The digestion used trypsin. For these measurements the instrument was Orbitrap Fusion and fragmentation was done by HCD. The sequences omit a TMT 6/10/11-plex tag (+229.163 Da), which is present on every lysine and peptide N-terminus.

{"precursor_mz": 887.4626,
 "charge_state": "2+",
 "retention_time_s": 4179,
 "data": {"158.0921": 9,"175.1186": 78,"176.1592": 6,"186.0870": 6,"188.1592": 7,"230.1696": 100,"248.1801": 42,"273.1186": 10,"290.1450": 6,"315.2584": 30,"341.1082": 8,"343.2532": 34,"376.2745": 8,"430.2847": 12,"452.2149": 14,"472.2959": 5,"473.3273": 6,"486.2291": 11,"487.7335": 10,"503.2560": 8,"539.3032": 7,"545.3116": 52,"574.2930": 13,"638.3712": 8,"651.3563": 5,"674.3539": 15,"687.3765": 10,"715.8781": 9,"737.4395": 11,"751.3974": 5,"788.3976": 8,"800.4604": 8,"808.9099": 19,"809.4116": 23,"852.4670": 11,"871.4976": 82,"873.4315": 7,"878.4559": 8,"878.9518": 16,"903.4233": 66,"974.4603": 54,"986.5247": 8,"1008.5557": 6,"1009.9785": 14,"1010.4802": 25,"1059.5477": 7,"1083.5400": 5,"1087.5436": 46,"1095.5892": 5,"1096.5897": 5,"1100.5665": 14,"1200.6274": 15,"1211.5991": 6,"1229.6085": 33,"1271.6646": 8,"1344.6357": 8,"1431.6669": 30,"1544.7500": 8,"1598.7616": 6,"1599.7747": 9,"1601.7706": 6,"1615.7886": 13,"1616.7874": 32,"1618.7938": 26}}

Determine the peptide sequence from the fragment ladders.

The precursor sits at m/z 887.4626 with charge 2+, so the neutral mass is 1772.911 Da.

The y series is read from the C-terminus and starts from water plus a proton (19.018):
y1 175.1186: +156.1008 = R
y2 290.1450: +115.0264 = D
y4 503.2560: +213.1110 = a mass that would fit G + R, or N + V
y5 574.2930: +71.0370 = A
y6 687.3765: +113.0835 = L/I
y7 800.4604: +113.0839 = L/I
y8 871.4976: +71.0372 = A
y9 986.5247: +115.0271 = D
y10 1100.5665: +114.0418 = N
y11 1229.6085: +129.0420 = E
y12 1344.6357: +115.0272 = D
y13 1431.6669: +87.0312 = S
Intact peptide (MH+) less the final y ion: 342.25 = L/I with the terminal +229.16

Take a proton (1.007) as the start and read the b series from the N-terminus:
b1 343.2532: +342.2459 = L/I with the terminal +229.16
b2 430.2847: +87.0315 = S
b3 545.3116: +115.0269 = D
b4 674.3539: +129.0423 = E
b5 788.3976: +114.0437 = N
b6 903.4233: +115.0257 = D
b7 974.4603: +71.0370 = A
b8 1087.5436: +113.0833 = L/I
b9 1200.6274: +113.0838 = L/I
b10 1271.6646: +71.0372 = A

From these steps alone: LSDENDALLA<213.1110>DR. Each L may be isoleucine.

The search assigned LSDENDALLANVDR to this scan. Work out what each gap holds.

213.1110: NV, 213.111 by calculation
Total: 1772.911 Da calculated, 1772.911 Da from the precursor.

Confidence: 99%
Identified fragments: [(230.1696, "cleaved tag"), (871.4976, "y8"), (175.1186, "y1"), (903.4233, "b6"), (974.4603, "b7"), (545.3116, "b3"), (1087.5436, "b8"), (343.2532, "b1"), (1229.6085, "y11"), (315.2584, "a1"), (1431.6669, "y13"), (878.9518, "precursor-NH3²⁺"), (674.3539, "b4"), (1200.6274, "b9"), (1100.5665, "y10"), (574.2930, "y5"), (430.2847, "b2"), (486.2291, "y4-NH3"), (687.3765, "y6"), (273.1186, "y2-NH3"), (158.0921, "y1-NH3"), (878.4559, "precursor-H2O²⁺"), (800.4604, "y7"), (788.3976, "b5"), (1344.6357, "y12"), (1271.6646, "b10"), (986.5247, "y9"), (503.2560, "y4"), (1059.5477, "a8"), (1211.5991, "y11-H2O"), (290.1450, "y2"), (186.0870, "internal AN"), (1083.5400, "y10-NH3")]